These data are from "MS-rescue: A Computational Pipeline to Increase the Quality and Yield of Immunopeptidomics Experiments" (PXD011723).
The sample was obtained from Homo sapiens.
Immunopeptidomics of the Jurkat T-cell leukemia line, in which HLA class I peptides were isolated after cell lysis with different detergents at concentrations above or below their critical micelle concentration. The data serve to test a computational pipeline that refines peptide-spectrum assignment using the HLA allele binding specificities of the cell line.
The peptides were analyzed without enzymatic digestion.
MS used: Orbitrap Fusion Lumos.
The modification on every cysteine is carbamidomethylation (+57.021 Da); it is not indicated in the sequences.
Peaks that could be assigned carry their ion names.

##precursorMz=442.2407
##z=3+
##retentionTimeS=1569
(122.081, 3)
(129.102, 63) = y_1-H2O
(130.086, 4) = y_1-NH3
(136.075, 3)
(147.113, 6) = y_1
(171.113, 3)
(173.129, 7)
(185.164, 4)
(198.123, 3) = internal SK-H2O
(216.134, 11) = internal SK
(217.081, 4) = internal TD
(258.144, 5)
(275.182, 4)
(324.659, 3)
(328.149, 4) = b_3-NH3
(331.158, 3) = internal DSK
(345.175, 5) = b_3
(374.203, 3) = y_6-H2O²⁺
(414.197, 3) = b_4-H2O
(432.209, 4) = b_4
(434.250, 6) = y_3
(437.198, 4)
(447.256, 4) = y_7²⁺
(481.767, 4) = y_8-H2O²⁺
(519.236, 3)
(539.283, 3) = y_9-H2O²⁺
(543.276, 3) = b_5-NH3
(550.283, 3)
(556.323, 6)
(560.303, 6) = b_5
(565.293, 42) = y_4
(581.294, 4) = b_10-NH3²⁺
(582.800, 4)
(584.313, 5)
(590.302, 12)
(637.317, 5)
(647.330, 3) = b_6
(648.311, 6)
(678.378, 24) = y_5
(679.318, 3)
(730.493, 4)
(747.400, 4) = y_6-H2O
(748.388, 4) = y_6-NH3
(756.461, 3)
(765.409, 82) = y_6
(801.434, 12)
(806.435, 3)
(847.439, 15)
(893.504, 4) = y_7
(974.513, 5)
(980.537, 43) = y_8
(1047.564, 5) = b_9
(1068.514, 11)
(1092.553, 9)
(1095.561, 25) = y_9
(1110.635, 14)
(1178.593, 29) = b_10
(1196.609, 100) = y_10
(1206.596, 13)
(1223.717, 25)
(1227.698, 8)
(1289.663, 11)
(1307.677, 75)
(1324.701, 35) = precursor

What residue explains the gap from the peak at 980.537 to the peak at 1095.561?
The interval measures 115.024 and matches aspartate (D), residue mass 115.027.

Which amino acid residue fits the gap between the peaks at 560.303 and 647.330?
A residue mass of 87.032, that of serine (S), matches the observed gap of 87.027.

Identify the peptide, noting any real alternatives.
KTDSKSIMRMK (0.99)

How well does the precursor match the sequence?
Since the calculated m/z is 442.2407, the error works out to 0.0 ppm.

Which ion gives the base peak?
mz=1196.609; ion=y_10; description=the last 10 residues (TDSKSIMRMK), charge 1+

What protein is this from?
A-kinase anchor protein 13 (AKAP13, Q12802), residues 2207 to 2217.

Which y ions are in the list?
y1, y3, y4, y5, y6, y7, y8, y9 and y10.